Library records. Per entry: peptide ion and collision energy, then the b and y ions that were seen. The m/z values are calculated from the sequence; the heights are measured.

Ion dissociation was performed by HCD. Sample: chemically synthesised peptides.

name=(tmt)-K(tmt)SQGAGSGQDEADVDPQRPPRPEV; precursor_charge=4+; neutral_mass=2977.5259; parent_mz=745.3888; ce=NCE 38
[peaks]
294.22 -> 10 <b(1)++>
337.73 -> 20 <b(2)++>
344.18 -> 20 <y(3)>
401.76 -> 30 <b(3)++>
430.27 -> 30 <b(4)++>
465.79 -> 40 <b(5)++>
489.78 -> 20 <y(8)++>
494.30 -> 30 <b(6)++>
537.82 -> 50 <b(7)++>
538.30 -> 999 <y(9)++>
566.33 -> 40 <b(8)++>
587.43 -> 20 <b(1)>
595.82 -> 20 <y(10)++>
597.34 -> 10 <y(5)>
630.36 -> 60 <b(9)++>
645.35 -> 90 <y(11)++>
687.87 -> 210 <b(10)++>
694.39 -> 130 <y(6)>
738.38 -> 60 <y(13)++>
752.39 -> 110 <b(11)++>
762.39 -> 20 <b(18)+++>
787.91 -> 40 <b(12)++>
802.52 -> 10 <b(3)>
802.90 -> 30 <y(14)++>
845.43 -> 190 <b(13)++>
860.42 -> 10 <y(15)++>
952.47 -> 170 <b(15)++>
952.96 -> 130 <y(17)++>
1075.60 -> 20 <y(9)>

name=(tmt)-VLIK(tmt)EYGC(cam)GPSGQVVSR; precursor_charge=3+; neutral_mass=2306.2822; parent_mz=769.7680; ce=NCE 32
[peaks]
175.12 -> 609 <y(1)>
262.15 -> 220 <y(2)>
329.24 -> 839 <b(1)>
361.22 -> 160 <y(3)>
415.23 -> 70 <y(8)++>
442.32 -> 529 <b(2)>
443.74 -> 40 <y(9)++>
456.84 -> 400 <b(4)++>
460.29 -> 110 <y(4)>
521.36 -> 999 <b(5)++>
523.76 -> 20 <y(10)++>
555.41 -> 300 <b(3)>
588.35 -> 40 <y(5)>
602.89 -> 639 <b(6)++>
631.40 -> 370 <b(7)++>
645.37 -> 130 <y(6)>
711.41 -> 549 <b(8)++>
732.40 -> 90 <y(7)>
739.93 -> 659 <b(9)++>
788.45 -> 20 <b(10)++>
829.45 -> 270 <y(8)>
831.97 -> 150 <b(11)++>
860.48 -> 140 <b(12)++>
876.95 -> 310 <y(14)++>
886.47 -> 310 <y(9)>
912.66 -> 20 <b(4)>
924.51 -> 500 <b(13)++>
933.49 -> 270 <y(15)++>
974.04 -> 240 <b(14)++>
990.03 -> 589 <y(16)++>
1023.58 -> 120 <b(15)++>
1041.71 -> 30 <b(5)>
1046.50 -> 110 <y(10)>
1067.09 -> 170 <b(16)++>
1103.53 -> 320 <y(11)>
1261.79 -> 20 <b(7)>
1266.59 -> 230 <y(12)>
1395.63 -> 120 <y(13)>
1478.84 -> 20 <b(9)>
1752.89 -> 10 <y(14)>

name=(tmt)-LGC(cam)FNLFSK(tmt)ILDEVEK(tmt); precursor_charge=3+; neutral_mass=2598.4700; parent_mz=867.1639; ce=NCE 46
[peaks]
343.25 -> 589 <b(1)>
376.28 -> 759 <y(1)>
400.28 -> 350 <b(2)>
505.32 -> 380 <y(2)>
560.31 -> 500 <b(3)>
604.39 -> 230 <y(3)>
707.37 -> 250 <b(4)>
733.43 -> 330 <y(4)>
763.43 -> 140 <b(9)++>
819.98 -> 40 <b(10)++>
821.42 -> 999 <b(5)>
848.46 -> 170 <y(5)>
934.03 -> 120 <b(12)++>
934.50 -> 430 <b(6)>
961.54 -> 160 <y(6)>
1074.62 -> 120 <y(7)>
1081.57 -> 200 <b(7)>
1168.60 -> 160 <b(8)>

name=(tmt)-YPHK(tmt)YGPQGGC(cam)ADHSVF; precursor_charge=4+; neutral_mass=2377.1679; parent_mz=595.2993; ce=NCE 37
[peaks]
166.09 -> 200 <y(1)>
265.15 -> 50 <y(2)>
314.18 -> 500 <b(3)++>
328.87 -> 639 <b(4)+++>
383.23 -> 260 <b(5)+++>
393.23 -> 659 <b(1)>
402.23 -> 819 <b(6)+++>
434.59 -> 120 <b(7)+++>
477.27 -> 470 <b(8)+++>
489.25 -> 60 <y(4)>
490.29 -> 240 <b(2)>
492.81 -> 699 <b(4)++>
515.29 -> 200 <b(10)+++>
568.63 -> 180 <b(11)+++>
574.34 -> 380 <b(5)++>
587.75 -> 20 <y(11)++>
592.31 -> 100 <b(12)+++>
602.85 -> 789 <b(6)++>
604.27 -> 20 <y(5)>
627.35 -> 70 <b(3)>
630.65 -> 999 <b(13)+++>
651.37 -> 20 <b(7)++>
675.31 -> 20 <y(6)>
676.34 -> 60 <b(14)+++>
705.35 -> 30 <b(15)+++>
715.40 -> 110 <b(8)++>
743.91 -> 40 <b(9)++>
772.42 -> 70 <b(10)++>
835.34 -> 20 <y(7)>
887.96 -> 10 <b(12)++>
892.36 -> 30 <y(8)>
945.47 -> 120 <b(13)++>
949.38 -> 70 <y(9)>

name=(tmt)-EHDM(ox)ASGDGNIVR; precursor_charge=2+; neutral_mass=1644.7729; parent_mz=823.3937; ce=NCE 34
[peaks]
175.12 -> 290 <y(1)>
274.19 -> 30 <y(2)>
359.21 -> 340 <b(1)>
387.27 -> 30 <y(3)>
496.27 -> 160 <b(2)>
544.73 -> 20 <b(8)++>
558.34 -> 999 <y(5)>
573.24 -> 20 <b(9)++>
611.30 -> 629 <b(3)>
630.26 -> 160 <b(10)++>
644.29 -> 100 <y(12)++>
686.80 -> 110 <b(11)++>
730.38 -> 60 <y(7)>
736.34 -> 20 <b(12)++>
758.33 -> 40 <b(4)>
817.42 -> 90 <y(8)>
829.37 -> 40 <b(5)>
888.45 -> 110 <y(9)>
916.40 -> 20 <b(6)>
1035.49 -> 160 <y(10)>
1088.45 -> 180 <b(8)>
1150.52 -> 40 <y(11)>
1287.57 -> 40 <y(12)>
1471.67 -> 20 <b(12)>

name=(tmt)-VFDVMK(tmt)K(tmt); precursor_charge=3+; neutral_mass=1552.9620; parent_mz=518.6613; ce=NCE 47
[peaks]
329.24 -> 490 <b(1)>
367.27 -> 40 <y(2)++>
376.28 -> 579 <y(1)>
432.79 -> 60 <y(3)++>
476.31 -> 160 <b(2)>
482.32 -> 190 <y(4)++>
539.84 -> 80 <y(5)++>
589.85 -> 20 <b(6)++>
591.33 -> 999 <b(3)>
613.37 -> 140 <y(6)++>
690.40 -> 260 <b(4)>
733.53 -> 50 <y(2)>
821.44 -> 100 <b(5)>
864.57 -> 40 <y(3)>
963.64 -> 30 <y(4)>
1078.67 -> 20 <y(5)>

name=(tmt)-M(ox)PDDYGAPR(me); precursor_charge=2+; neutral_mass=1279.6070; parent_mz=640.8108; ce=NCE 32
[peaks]
189.13 -> 150 <y(1)>
286.19 -> 150 <y(2)>
357.22 -> 20 <y(3)>
377.21 -> 579 <b(1)>
414.25 -> 50 <y(4)>
452.71 -> 30 <y(8)++>
577.31 -> 999 <y(5)>
589.29 -> 110 <b(3)>
692.34 -> 260 <y(6)>
704.31 -> 220 <b(4)>
807.36 -> 10 <y(7)>
867.38 -> 10 <b(5)>
904.42 -> 430 <y(8)>
924.40 -> 30 <b(6)>
995.43 -> 130 <b(7)>
1092.49 -> 10 <b(8)>

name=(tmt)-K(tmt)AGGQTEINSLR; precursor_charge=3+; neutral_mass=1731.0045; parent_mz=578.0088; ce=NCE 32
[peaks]
175.12 -> 666 <y(1)>
565.83 -> 999 <b(7)++>
622.37 -> 333 <b(8)++>
679.40 -> 333 <b(9)++>
722.91 -> 666 <b(10)++>

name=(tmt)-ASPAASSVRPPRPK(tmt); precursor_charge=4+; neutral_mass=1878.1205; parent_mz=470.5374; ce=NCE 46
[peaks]
301.21 -> 230 <b(1)>
360.24 -> 140 <y(7)+++>
363.74 -> 30 <y(4)++>
376.28 -> 140 <y(1)>
388.24 -> 999 <b(2)>
412.27 -> 170 <y(5)++>
473.33 -> 320 <y(2)>
485.29 -> 20 <b(3)>
497.97 -> 50 <y(12)+++>
526.98 -> 20 <y(13)+++>
528.80 -> 30 <b(9)++>
556.33 -> 360 <b(4)>
583.37 -> 20 <y(8)++>
626.89 -> 30 <y(9)++>
627.37 -> 110 <b(5)>
662.41 -> 40 <y(10)++>
697.93 -> 60 <y(11)++>
714.40 -> 30 <b(6)>
726.48 -> 20 <y(4)>
746.45 -> 30 <y(12)++>
789.97 -> 20 <y(13)++>
801.43 -> 30 <b(7)>
823.54 -> 120 <y(5)>